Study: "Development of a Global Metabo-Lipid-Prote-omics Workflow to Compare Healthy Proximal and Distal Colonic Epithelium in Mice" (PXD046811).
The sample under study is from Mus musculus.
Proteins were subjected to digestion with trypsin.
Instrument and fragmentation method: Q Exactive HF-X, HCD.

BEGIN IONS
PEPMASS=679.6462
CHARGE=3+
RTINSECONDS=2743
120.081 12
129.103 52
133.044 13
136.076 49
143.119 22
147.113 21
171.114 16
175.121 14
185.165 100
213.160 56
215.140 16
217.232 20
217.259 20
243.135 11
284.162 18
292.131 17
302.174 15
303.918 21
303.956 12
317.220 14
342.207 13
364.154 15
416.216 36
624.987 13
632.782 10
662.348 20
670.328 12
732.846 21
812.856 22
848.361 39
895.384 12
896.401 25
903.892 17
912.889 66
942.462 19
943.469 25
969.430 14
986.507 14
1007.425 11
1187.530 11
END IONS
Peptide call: VLEAC(+57.02)SIAC(+57.02)NKNTC(+57.02)PGDK (90%)
Chemical formula: C81H137N25O30S3; Monoisotopic mass: 2035.9125 Da; Precursor mass error: +2.1 ppm; Cleavages seen: 8 of 17; Species: Mus musculus; Order not shown by the fragments: S6-I7, A8-C14, P15-D17
Peaks accounted for:
mz,ion
129.103,y1-H2O
133.044,Imm-C(cam)
147.113,y1
185.165,a2
213.160,b2
215.140,int(LE-CO)
243.135,int(LE)
342.207,b3
416.216,y4
632.782,y11^2+
732.846,y13^2+
812.856,y14^2+
848.361,y15^2+
903.892,y16-H2O^2+
912.889,y16^2+
969.430,y17^2+